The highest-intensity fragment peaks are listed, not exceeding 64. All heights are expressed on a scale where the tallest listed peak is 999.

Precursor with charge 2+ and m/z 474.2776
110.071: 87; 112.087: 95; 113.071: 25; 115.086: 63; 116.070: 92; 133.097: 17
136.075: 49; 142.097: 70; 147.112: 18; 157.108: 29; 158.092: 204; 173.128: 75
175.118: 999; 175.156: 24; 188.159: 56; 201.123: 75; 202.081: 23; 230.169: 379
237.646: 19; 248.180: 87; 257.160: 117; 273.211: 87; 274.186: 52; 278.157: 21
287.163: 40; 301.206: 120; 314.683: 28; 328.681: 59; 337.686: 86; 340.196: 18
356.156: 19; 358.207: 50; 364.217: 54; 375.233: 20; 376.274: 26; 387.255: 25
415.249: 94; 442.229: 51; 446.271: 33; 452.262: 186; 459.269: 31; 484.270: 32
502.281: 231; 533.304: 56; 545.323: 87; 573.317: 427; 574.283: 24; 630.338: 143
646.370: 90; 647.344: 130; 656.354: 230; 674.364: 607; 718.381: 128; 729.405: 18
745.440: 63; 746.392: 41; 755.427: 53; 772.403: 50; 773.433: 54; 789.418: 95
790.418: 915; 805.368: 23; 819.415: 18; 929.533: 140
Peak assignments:
m/z 112.09: Imm-R-NH3
m/z 157.11: y1-H2O
m/z 158.09: y1-NH3
m/z 173.13: int(TV-CO)
m/z 175.12: y1
m/z 201.12: int(TV)
m/z 202.08: int(NS)
m/z 230.17: whole tag
m/z 257.16: y2-NH3
m/z 273.21: a1
m/z 274.19: y2
m/z 301.21: b1
m/z 358.21: y3-NH3
m/z 375.23: y3
m/z 387.26: a2
m/z 415.25: b2
m/z 446.27: y4
m/z 484.27: b3-H2O
m/z 502.28: b3
m/z 533.30: y5
m/z 545.32: a4
m/z 573.32: b4
m/z 646.37: a5
m/z 647.34: y6
m/z 656.35: b5-H2O
m/z 674.36: b5
m/z 745.44: a6
m/z 755.43: b6-H2O
m/z 773.43: b6
Suggested sequence: [TMT6plex]-ANSATVR - confident
Molecular formula: C36[13C]4H71N12[15N]O13 | Precursor error: +0.8 ppm | Share of listed intensity explained: 62% | Cleavages seen: 6 of 6 | Protein's organism: Nematostella vectensis | Neutral mass: 946.541 Da

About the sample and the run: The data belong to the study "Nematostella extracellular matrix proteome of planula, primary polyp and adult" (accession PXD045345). organism=Nematostella vectensis. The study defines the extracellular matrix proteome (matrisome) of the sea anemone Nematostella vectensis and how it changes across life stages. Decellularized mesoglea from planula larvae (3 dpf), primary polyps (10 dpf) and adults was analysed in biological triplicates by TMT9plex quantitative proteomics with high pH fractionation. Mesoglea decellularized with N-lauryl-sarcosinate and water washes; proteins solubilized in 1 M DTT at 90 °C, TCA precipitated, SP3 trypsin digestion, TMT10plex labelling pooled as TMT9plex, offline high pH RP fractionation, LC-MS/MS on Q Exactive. Conditions of this sample: material: decellularized mesoglea (extracellular matrix). Proteins were proteolysed with trypsin. The experiment used Q Exactive as its mass spectrometer.